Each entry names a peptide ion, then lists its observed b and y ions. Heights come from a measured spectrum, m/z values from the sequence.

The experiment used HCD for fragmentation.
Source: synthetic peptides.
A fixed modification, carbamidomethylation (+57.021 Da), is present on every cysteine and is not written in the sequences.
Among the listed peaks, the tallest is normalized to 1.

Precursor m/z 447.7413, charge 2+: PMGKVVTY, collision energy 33
[182.081, 1.00] (y1)
[229.101, 0.34] (b2)
[257.146, 0.02] (b5++)
[283.129, 0.92] (y2)
[286.122, 0.15] (b3)
[306.681, 0.08] (b6++)
[357.204, 0.08] (b7++)
[382.197, 0.03] (y3)
[414.217, 0.48] (b4)
[481.266, 0.03] (y4)
[513.285, 0.53] (b5)
[609.361, 0.04] (y5)
[612.354, 0.37] (b6)
[666.382, 0.45] (y6)
[713.401, 0.11] (b7)
[797.423, 0.39] (y7)

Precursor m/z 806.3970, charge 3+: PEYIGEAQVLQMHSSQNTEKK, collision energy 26
[147.113, 0.04] (y1)
[227.103, 0.65] (b2)
[275.208, 0.04] (y2)
[390.166, 0.52] (b3)
[503.250, 0.17] (b4)
[529.765, 0.04] (y9++)
[715.856, 0.04] (y12++)
[765.391, 0.09] (y13++)
[792.380, 0.04] (b14++)
[829.420, 0.09] (y14++)
[834.432, 0.09] (y7)
[864.939, 0.17] (y15++)
[921.464, 0.09] (y8)
[929.460, 0.13] (y16++)
[957.971, 1.00] (y17++)
[1014.513, 0.35] (y18++)
[1058.522, 0.09] (y9)
[1096.044, 0.83] (y19++)
[1160.566, 0.26] (y20++)
[1317.622, 0.09] (y11)

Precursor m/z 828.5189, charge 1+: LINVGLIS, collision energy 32
[219.134, 0.06] (y2)
[227.175, 0.32] (b2)
[341.218, 1.00] (b3)
[440.287, 0.15] (b4)
[497.308, 0.72] (b5)
[610.392, 0.34] (b6)
[723.476, 0.06] (b7)

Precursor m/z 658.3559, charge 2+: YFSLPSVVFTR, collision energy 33
[175.119, 0.02] (y1)
[276.167, 0.01] (y2)
[311.139, 0.24] (b2)
[398.171, 0.21] (b3)
[403.232, 0.09] (y7++)
[423.235, 0.03] (y3)
[459.774, 0.01] (y8++)
[522.303, 0.04] (y4)
[621.372, 0.02] (y5)
[708.404, 0.06] (y6)
[805.457, 1.00] (y7)
[918.541, 0.07] (y8)
[1005.573, 0.42] (y9)
[1152.641, 0.03] (y10)

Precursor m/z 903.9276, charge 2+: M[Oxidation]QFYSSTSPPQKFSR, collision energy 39
[175.119, 0.20] (y1)
[262.151, 0.11] (y2)
[276.101, 0.82] (b2)
[409.219, 0.22] (y3)
[423.170, 0.71] (b3)
[430.243, 0.07] (y7++)
[537.314, 0.17] (y4)
[665.373, 0.05] (y5)
[762.426, 0.25] (y6)
[859.478, 1.00] (y7)
[946.510, 0.39] (y8)
[1047.558, 0.32] (y9)
[1134.590, 0.40] (y10)
[1221.622, 0.70] (y11)
[1384.686, 0.36] (y12)
[1531.754, 0.27] (y13)

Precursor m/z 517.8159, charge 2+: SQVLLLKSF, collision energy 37
[166.086, 0.08] (y1)
[216.098, 1.00] (b2)
[253.118, 0.08] (y2)
[315.166, 0.23] (b3)
[381.213, 0.33] (y3)
[428.250, 0.05] (b4)
[494.297, 0.11] (y4)
[541.334, 0.02] (b5)
[607.381, 0.07] (y5)
[720.465, 0.06] (y6)
[819.534, 0.03] (y7)

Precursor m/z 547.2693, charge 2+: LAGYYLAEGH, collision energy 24
[156.077, 0.09] (y1)
[185.128, 0.96] (b2)
[213.098, 0.15] (y2)
[242.150, 0.30] (b3)
[342.141, 0.15] (y3)
[345.166, 0.04] (y6++)
[405.213, 0.17] (b4)
[413.178, 0.38] (y4)
[426.698, 0.03] (y7++)
[455.209, 0.08] (y8++)
[490.727, 0.06] (y9++)
[526.262, 0.41] (y5)
[568.277, 0.12] (b5)
[681.361, 0.04] (b6)
[689.325, 0.66] (y6)
[752.398, 0.01] (b7)
[852.389, 0.11] (y7)
[909.410, 1.00] (y8)
[980.447, 0.29] (y9)

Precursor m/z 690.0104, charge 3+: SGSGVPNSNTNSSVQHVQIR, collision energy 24
[232.093, 0.01] (b3)
[289.114, 0.06] (b4)
[388.183, 0.20] (b5)
[416.262, 0.01] (y3)
[652.389, 0.01] (y5)
[735.376, 0.02] (y13++)
[792.398, 0.02] (y14++)
[840.924, 1.00] (y15++)
[918.969, 0.01] (y17++)